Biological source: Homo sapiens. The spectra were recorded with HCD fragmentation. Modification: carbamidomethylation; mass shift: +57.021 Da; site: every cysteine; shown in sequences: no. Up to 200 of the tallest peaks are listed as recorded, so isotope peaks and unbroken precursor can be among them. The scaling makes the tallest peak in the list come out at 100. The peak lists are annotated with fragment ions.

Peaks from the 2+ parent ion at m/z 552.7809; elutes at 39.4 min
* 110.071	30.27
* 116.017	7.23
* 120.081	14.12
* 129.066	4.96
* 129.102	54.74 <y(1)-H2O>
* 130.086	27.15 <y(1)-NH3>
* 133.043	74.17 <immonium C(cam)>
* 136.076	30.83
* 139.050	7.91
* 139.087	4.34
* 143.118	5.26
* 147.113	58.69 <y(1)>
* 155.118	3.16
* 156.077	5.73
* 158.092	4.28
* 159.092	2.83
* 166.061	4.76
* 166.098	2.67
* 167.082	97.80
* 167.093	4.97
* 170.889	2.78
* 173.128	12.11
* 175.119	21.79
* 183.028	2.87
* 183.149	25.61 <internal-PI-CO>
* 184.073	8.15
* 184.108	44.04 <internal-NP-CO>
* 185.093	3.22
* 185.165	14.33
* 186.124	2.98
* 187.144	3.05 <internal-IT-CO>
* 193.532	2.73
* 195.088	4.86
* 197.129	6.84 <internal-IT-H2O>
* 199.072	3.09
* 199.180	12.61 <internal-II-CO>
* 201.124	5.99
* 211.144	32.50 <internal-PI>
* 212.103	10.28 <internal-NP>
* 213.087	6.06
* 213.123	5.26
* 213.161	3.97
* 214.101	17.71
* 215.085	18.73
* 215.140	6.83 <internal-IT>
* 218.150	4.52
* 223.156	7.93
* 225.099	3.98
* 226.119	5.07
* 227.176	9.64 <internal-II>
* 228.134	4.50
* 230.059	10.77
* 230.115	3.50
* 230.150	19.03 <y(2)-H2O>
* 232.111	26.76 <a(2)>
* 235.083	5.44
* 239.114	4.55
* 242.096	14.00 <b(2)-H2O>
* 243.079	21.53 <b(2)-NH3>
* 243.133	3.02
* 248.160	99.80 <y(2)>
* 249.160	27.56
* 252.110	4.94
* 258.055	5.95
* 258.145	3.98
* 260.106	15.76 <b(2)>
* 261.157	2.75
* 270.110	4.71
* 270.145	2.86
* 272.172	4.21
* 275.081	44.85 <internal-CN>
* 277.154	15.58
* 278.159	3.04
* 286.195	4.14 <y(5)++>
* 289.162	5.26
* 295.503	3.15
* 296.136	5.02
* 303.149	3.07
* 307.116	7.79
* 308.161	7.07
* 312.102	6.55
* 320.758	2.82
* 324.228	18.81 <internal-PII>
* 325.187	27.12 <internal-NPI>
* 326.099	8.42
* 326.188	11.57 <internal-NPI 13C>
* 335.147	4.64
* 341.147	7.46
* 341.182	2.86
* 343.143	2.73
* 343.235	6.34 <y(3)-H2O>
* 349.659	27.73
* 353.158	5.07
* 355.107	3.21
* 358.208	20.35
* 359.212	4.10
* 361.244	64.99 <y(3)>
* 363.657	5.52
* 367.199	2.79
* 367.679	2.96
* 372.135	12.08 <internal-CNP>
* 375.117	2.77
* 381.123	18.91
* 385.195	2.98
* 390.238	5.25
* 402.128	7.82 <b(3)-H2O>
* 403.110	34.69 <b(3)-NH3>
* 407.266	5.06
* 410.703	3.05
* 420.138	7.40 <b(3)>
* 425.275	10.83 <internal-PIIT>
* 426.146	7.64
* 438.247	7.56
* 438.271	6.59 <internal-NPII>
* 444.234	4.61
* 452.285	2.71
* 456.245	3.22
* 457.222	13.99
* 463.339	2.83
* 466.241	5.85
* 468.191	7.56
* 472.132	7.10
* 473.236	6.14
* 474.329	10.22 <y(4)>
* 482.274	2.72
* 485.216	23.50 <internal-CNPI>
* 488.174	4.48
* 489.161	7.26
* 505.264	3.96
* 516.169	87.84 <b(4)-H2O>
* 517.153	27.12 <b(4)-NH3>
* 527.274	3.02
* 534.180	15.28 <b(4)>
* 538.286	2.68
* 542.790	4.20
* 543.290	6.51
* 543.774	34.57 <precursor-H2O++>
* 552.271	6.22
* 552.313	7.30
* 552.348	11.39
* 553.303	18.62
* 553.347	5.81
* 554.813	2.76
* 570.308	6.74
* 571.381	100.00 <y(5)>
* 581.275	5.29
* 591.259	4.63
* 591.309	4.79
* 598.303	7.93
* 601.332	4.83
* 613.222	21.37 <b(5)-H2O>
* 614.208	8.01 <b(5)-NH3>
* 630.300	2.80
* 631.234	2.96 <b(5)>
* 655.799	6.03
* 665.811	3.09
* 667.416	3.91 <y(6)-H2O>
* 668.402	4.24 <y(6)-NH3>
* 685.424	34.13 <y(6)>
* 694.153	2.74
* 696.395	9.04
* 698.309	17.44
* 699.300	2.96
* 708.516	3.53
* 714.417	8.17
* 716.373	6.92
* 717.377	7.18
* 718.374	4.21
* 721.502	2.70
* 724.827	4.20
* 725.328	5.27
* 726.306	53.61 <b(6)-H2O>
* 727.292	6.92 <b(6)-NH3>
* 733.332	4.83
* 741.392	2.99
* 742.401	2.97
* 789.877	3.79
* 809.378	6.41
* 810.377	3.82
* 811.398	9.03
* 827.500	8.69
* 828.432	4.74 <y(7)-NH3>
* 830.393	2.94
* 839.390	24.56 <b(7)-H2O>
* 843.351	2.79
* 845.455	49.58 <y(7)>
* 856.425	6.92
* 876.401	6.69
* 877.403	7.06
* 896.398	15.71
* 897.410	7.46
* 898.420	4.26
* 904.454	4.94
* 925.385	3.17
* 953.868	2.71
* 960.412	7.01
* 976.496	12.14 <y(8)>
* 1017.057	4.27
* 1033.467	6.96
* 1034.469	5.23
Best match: QMCNPIITK - confident
Mods: only the fixed ones
Molecular formula: C46H81N13O14S2
Explained intensity: 55%
Source protein: Heat shock 70 kDa protein 1-like (HSPA1L, P34931)
Order not shown by the fragments: none